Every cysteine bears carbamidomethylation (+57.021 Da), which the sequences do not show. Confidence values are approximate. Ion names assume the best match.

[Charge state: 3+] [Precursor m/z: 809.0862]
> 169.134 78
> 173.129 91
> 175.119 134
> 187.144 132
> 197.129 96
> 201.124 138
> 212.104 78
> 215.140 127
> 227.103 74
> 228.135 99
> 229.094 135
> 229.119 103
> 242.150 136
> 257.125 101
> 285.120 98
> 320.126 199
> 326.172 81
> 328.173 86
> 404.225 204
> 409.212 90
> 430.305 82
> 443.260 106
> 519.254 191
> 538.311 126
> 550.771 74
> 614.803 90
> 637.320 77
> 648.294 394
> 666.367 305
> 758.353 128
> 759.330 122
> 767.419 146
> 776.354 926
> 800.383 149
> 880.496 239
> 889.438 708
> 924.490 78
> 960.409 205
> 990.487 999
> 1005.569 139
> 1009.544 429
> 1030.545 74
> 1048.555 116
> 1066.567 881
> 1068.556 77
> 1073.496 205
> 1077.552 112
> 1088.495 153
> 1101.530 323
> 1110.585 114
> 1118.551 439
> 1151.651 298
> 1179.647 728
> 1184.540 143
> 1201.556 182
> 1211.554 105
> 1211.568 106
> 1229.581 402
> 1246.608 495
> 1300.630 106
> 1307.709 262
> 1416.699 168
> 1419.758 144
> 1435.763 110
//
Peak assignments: 175.119 -> y1+; 187.144 -> internal TL-CO; 197.129 -> internal TL-H2O; 212.104 -> internal NP; 215.140 -> internal TL; 242.150 -> internal LQ; 257.125 -> internal QQ; 328.173 -> b3+; 404.225 -> y3+; 519.254 -> y4+; 538.311 -> b5+; 550.771 -> y9-H2O++; 614.803 -> y10-H2O++; 648.294 -> y5+; 666.367 -> b6+; 758.353 -> y6-H2O+; 759.330 -> y6-NH3+; 767.419 -> b7+; 776.354 -> y6+; 880.496 -> b8+; 889.438 -> y7+; 990.487 -> y8+; 1009.544 -> b9+; 1048.555 -> b10-H2O+; 1066.567 -> b10+; 1101.530 -> y9-NH3+; 1118.551 -> y9+; 1151.651 -> a11+; 1179.647 -> b11+; 1229.581 -> y10-NH3+; 1246.608 -> y10+; 1307.709 -> b12+; 1416.699 -> y12+; 1435.763 -> b13+
Peptide matches: {"GRNPLQTLEGIQQTIQEDTQR": "99%"}
Modified residues: none
Theoretical neutral mass: 2424.2357 Da
Share of listed intensity explained: 74%
Bond coverage: 16 of 20
Source protein: Fibronectin (fn1b, A2CEW3)
Taxon: Danio rerio
Neutral mass: 2424.237 Da
Order not shown by the fragments: G1-N3, P4-L5, T19-Q20

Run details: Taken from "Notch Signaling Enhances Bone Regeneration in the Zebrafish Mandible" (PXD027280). The material is from Danio rerio. The sample: material: regenerating mandible tissue. The peptides come from proteins digested with trypsin. The mass spectrometer used for acquisition was Q Exactive HF. Fragment m/z values are singly charged equivalents where a charge could be assigned, and as recorded otherwise.